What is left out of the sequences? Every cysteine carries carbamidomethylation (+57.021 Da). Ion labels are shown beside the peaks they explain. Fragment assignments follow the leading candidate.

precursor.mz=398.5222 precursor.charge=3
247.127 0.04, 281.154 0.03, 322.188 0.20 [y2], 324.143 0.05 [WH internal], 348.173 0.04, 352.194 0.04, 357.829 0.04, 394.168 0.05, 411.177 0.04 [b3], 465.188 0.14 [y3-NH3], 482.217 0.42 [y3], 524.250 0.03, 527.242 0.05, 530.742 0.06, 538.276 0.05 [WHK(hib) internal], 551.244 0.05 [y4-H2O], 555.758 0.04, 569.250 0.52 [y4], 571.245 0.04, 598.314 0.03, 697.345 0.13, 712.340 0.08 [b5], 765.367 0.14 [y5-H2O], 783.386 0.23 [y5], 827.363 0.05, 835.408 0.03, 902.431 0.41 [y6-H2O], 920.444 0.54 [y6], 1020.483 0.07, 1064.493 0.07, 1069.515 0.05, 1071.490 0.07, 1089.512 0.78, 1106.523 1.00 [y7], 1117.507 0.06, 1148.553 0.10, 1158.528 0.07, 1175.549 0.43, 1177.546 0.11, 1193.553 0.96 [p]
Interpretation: SWHK(hib)SCFR
Estimated probability: 0.90
PTMs: hydroxyisobutyrylation on K4 | Species: Mus musculus | Order not shown by the fragments: F7-R8

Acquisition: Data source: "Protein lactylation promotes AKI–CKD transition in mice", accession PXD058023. Sample: Mus musculus. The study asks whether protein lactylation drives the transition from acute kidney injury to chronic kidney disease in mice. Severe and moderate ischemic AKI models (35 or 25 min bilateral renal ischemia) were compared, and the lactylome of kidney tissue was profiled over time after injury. Sample conditions: material: kidney. Digestion of the proteins employed trypsin. Measured on timsTOF Pro. Peaks come from MaxQuant's processed lists, in which most multiply charged fragments are given as 1+.